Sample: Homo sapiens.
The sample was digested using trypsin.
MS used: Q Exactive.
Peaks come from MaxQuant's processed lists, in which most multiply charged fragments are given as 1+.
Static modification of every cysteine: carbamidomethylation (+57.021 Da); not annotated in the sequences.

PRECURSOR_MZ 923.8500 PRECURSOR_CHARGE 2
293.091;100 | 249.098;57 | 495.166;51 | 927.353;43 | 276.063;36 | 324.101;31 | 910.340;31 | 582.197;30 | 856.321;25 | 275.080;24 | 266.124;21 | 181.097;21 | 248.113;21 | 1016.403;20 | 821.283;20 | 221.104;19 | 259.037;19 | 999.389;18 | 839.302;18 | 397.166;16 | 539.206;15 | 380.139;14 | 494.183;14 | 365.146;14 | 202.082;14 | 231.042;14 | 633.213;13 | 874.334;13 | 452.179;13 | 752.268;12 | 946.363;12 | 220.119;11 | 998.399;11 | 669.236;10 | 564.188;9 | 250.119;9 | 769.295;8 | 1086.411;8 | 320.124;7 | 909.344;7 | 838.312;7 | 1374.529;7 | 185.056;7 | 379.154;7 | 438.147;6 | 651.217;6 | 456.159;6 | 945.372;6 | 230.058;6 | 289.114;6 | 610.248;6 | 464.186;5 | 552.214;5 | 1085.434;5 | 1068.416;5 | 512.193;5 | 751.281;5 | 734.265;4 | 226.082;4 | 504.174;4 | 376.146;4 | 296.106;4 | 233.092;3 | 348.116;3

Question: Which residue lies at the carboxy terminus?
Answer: Asparagine, written N.

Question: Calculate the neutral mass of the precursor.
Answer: First m/z − 1.00728, then × 2: 1845.685 Da.

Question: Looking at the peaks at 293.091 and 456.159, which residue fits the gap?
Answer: Here the gap is 163.068, a match for tyrosine (Y) with its residue mass of 163.063.

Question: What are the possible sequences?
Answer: QHMDSSTSAASSSNYCN, probability 0.99

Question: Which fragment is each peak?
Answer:
202.08: internal SN
248.11: b2-18
249.10: b2-17
266.12: b2
275.08: y2-18
276.06: y2-17
289.11: internal SSN
293.09: y2
296.11: internal YC-28
324.10: internal YC
365.15: internal SNY
376.15: internal SSSN
379.15: b3-18
380.14: b3-17
397.17: b3
438.15: y3-18
452.18: internal SSNY
456.16: y3
464.19: b9-18^2+
494.18: b4-18
495.17: b4-17
512.19: b4
552.21: b11^2+
582.20: b5-17
669.24: b6-17
769.30: b7-18
856.32: b8-18
874.33: b8
927.35: b9-18
945.37: b9
998.40: b10-18
999.39: b10-17
1016.40: b10
1085.43: b11-18
1086.41: b11-17
1374.53: b14-17

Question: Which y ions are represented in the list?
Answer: y2 and y3.

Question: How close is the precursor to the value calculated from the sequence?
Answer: The deviation from the calculated m/z of 923.8520 is -2.1 ppm.

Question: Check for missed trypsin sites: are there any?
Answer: Missed cleavages: none.

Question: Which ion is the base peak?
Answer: The identity of the m/z 293.091 peak is y2: the last 2 residues (CN), charge 1+.